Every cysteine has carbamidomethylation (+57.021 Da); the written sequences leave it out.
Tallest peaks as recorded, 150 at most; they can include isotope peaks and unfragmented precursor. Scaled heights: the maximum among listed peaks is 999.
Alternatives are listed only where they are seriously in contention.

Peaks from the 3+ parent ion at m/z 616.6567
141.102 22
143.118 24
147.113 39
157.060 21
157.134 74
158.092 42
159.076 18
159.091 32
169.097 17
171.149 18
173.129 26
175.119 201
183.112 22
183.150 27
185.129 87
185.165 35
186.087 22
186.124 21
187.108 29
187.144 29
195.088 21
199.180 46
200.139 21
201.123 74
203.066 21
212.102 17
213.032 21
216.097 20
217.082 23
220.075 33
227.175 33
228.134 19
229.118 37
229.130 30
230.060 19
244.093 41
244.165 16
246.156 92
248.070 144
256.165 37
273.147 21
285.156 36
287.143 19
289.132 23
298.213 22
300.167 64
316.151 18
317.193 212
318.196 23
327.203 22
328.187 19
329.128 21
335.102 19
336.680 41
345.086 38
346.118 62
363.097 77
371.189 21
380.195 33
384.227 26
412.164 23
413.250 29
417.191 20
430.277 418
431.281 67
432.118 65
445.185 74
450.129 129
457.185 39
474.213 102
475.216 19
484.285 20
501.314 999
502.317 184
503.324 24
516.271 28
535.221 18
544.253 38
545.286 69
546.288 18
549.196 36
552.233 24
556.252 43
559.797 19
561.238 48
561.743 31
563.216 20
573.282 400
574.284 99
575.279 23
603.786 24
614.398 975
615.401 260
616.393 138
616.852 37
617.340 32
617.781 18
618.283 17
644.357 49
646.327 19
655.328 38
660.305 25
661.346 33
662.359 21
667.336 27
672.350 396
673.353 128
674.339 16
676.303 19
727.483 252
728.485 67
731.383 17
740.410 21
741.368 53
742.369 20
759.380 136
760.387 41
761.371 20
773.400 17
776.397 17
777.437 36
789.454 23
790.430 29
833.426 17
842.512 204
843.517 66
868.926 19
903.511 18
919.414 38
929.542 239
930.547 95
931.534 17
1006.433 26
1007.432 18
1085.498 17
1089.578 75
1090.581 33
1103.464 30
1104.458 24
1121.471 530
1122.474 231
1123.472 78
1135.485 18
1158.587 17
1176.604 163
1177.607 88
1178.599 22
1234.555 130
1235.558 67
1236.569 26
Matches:
1. KCGQVVSCSDILALAAR 99%
Elemental formula: C76H134N24O25S2
Theoretical neutral mass: 1846.9393 Da
Matched intensity: 85%
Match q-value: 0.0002
Identified fragments: int. LA-28 157.134, y1-17 158.092, int. VS-18 169.097, y1 175.119, int. LA 185.129, int. GQ 186.087, int. VS 187.108, int. IL-28 199.180, int. QV-28 200.139, int. DI-28 201.123, int. SD 203.066, int. SC-28 220.075, int. IL 227.175, int. QV 228.134, int. DI 229.118, y2-17 229.130, int. SC-18 230.060, y2 246.156, int. SC 248.070, int. ALA 256.165, int. GQV 285.156, b5^2 287.143, b2 289.132, int. ILA 298.213, y3-17 300.167, int. SDI 316.151, y3 317.193, y3 iso1 318.196, int. QVV 327.203, b3-17 329.128, int. SCS 335.102, b6^2 336.680, int. CSD-18 345.086, int. CGQ 346.118, int. CSD 363.097, b7-18^2 371.189, b7^2 380.195, int. GQVV 384.227, y4-17 413.250, y4 430.277, y4 iso1 431.281, int. CGQV 445.185, int. SCSD 450.129, b4-17 457.185, b4 474.213, b4 iso1 475.216, y5-17 484.285, y5 501.314, y5 iso1 502.317, y5 iso2 503.324, y10^2 545.286, b10-18^2 552.233, b5-17 556.252, b10^2 561.238, b10^2 iso1 561.743, b5 573.282, b5 iso1 574.284, y6 614.398, y6 iso1 615.401, a6 644.357, b6-17 655.328, b6 672.350, b6 iso1 673.353, y7 727.483, y7 iso1 728.485, a7 731.383, b7-18 741.368, b7-18 iso1 742.369, b7 759.380, b7 iso1 760.387, y8 842.512, y8 iso1 843.517, b8 919.414, y9 929.542, y9 iso1 930.547, y10 1089.578, y10 iso1 1090.581, b10-18 1103.464, b10-18 iso1 1104.458, b10 1121.471, b10 iso1 1122.474, b10 iso2 1123.472, y11-18 1158.587, y11 1176.604, y11 iso1 1177.607, b11 1234.555, b11 iso1 1235.558, b11 iso2 1236.569

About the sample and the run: In terms of species, the sample is from Arabidopsis thaliana. Sample conditions: strain: Columbia-0; material: germinating seeds; genotype: wild type; extract: total protein, chloroform/methanol precipitation, tryptic digest. Digestion: trypsin. MS2 spectra: HCD, acquired on Q Exactive HF.